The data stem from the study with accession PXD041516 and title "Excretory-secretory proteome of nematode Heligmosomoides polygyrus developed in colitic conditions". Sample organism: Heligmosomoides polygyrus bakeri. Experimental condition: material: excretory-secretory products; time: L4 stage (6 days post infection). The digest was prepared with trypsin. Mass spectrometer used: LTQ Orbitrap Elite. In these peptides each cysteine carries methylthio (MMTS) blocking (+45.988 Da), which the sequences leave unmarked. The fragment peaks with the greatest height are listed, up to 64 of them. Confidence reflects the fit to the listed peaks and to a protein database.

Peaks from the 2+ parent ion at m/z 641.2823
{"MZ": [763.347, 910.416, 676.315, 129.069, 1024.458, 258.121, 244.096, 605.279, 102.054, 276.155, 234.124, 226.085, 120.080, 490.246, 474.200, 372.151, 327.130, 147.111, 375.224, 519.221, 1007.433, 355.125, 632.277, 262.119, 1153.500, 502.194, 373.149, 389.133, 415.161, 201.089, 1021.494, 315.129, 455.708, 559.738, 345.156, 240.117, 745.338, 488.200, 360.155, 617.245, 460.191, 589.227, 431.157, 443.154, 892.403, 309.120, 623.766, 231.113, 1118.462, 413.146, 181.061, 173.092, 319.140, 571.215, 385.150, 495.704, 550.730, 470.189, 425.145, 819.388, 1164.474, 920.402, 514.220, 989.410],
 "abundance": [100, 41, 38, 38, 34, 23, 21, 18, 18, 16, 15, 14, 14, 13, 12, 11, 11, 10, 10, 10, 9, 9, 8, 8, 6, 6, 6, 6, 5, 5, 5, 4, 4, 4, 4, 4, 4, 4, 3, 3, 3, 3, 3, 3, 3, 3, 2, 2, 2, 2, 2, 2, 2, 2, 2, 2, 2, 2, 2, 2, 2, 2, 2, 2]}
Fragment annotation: y1 +K 147.111 | y2 +Q[+0.9840] 276.155 | y3 +V 375.224 | y4 +D 490.246 | y5 +D 605.279 | y6 +A 676.315 | y7 +S 763.347 | y8 +F 910.416 | y8 2+ 455.708 | y9 +N 1024.458 | y10 +E 1153.500 | b4 372.151 | b5 +F 519.221 | y7-H2O 745.338 | y8-H2O 892.403 | y9-NH3 1007.433 | b4-NH3 355.125 | b5-NH3 502.194 | b6-NH3 589.227 | precursor-H2O 2+ 632.277 | internal AE-CO 173.092 | internal AE 201.089 | internal NF-CO 234.124 | internal NF 262.119 | internal AEN 315.129 | internal SADD 389.133 | E immonium 102.054 | F immonium 120.080
Proposed sequence: GAENFSADDVQ[+0.9840]K
Certainty: confident
Modified residues: deamidation on Q11; Precursor error: -1.6 ppm; Intensity explained: 68%; Observed mass: 1280.550 Da